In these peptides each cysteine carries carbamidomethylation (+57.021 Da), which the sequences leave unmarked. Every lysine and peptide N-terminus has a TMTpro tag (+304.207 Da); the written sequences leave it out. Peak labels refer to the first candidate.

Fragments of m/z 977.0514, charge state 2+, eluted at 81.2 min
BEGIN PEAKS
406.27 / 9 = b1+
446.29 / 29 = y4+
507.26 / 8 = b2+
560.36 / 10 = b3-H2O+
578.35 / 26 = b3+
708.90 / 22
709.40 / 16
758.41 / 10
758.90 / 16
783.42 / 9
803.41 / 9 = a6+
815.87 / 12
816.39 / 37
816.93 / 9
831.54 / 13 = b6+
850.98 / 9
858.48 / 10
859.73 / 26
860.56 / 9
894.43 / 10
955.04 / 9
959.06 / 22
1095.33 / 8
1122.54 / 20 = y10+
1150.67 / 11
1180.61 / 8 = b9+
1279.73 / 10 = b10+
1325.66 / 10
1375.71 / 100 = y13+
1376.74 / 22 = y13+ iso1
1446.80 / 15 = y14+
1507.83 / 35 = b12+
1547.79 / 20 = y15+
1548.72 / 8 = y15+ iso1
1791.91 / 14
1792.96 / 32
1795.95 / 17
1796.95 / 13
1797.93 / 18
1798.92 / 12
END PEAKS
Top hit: TTAPGVSVYVIDTGLR
Posterior probability: 90%
Precursor mass error: -1.1 ppm | Explained intensity: 49% | Bonds covered: 7 of 15 | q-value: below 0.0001 | Protein match: Alkaline serine exoprotease A (KY5_0516c, A0A291Q224) | Order not shown by the fragments: P4-V6, S7-Y9, I11-D12, T13-R16

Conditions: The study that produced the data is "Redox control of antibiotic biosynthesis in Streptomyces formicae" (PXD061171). Sample: Streptomyces formicae. Experimental condition: material: whole-cell biomass; medium: SFM agar; time: 5 days growth. The proteins had been digested by trypsin. Spectra were recorded on Orbitrap Eclipse using CID fragmentation. Low-resolution MS/MS; allow 0.5 m/z on fragment masses.